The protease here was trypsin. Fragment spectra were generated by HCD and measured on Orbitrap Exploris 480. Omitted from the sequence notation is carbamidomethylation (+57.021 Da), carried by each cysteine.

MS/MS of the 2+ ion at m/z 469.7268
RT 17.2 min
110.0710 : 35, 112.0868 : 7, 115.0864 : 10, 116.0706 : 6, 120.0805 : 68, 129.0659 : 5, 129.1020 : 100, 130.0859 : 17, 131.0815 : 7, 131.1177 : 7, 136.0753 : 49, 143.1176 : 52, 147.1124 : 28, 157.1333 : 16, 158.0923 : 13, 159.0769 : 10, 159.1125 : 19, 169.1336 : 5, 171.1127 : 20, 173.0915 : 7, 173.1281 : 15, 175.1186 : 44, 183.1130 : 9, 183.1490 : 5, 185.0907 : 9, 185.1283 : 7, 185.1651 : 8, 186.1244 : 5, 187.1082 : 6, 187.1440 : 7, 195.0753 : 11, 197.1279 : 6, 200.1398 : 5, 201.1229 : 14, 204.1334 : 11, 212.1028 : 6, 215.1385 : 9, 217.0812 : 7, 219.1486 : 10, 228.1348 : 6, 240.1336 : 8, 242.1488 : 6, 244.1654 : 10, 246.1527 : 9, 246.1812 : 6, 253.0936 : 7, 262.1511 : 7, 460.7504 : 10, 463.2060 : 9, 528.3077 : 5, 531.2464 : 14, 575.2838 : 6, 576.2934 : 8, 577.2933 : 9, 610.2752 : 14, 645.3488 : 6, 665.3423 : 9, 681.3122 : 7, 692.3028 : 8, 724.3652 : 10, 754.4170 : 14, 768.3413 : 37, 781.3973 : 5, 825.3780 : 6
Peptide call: AVSAFCAGR
Posterior probability: 0.99
PTMs: only the fixed ones; Precursor mass error: -5.3 ppm; Backbone bonds with an ion: 5 of 8; Neutral mass: 937.439 Da
Identified fragments:
imm. F 120.0805
a2 143.1176
y1 175.1186
y7 768.3413
b2 171.1127
y5 610.2752
y1-NH3 158.0923
y4 463.2060
b3-H2O 240.1336
imm. R-NH3 112.0868
y6 681.3122